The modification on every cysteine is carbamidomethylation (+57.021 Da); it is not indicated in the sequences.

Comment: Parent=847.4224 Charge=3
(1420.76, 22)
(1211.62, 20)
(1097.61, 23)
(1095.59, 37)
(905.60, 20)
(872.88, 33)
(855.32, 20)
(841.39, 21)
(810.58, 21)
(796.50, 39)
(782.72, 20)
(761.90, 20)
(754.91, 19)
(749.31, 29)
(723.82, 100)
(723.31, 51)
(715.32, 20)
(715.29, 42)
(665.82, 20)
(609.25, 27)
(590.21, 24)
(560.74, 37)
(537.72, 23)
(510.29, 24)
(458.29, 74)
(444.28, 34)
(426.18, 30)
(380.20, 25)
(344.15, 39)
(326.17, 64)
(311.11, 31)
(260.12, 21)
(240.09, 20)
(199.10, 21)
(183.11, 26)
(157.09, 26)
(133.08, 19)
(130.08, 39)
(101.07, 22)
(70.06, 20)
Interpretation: (+42.01)-MHSQNHQQSPLDPSDPQLPTIK
Estimated confidence: 0.60
Peaks accounted for:
(1420.76, 22) y13
(1211.62, 20) ?
(1097.61, 23) ?
(1095.59, 37) y10
(905.60, 20) ?
(872.88, 33) b15(2+)
(855.32, 20) ?
(841.39, 21) p-18(3+)
(810.58, 21) ?
(796.50, 39) y7
(782.72, 20) ?
(761.90, 20) ?
(754.91, 19) ?
(749.31, 29) ?
(723.82, 100) ?
(723.31, 51) b12(2+)
(715.32, 20) ?
(715.29, 42) ?
(665.82, 20) ?
(609.25, 27) b10(2+)
(590.21, 24) ?
(560.74, 37) b9(2+)
(537.72, 23) ?
(510.29, 24) ?
(458.29, 74) y4
(444.28, 34) ?
(426.18, 30) ?
(380.20, 25) ?
(344.15, 39) QQS internal
(326.17, 64) PLD internal
(311.11, 31) b2
(260.12, 21) ?
(240.09, 20) ?
(199.10, 21) ?
(183.11, 26) ?
(157.09, 26) ?
(133.08, 19) ?
(130.08, 39) y1-17
(101.07, 22) imm Q
(70.06, 20) imm P

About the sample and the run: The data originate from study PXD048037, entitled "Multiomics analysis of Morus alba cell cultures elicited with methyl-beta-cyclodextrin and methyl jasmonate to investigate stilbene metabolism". The biological source of the sample is Morus alba. The sample: material: suspension culture cells; extract: total protein, phenol extraction, tryptic digest. Protease: trypsin. Instrument used: 6550 iFunnel Q-TOF LC/MS. Fragmentation used: CID.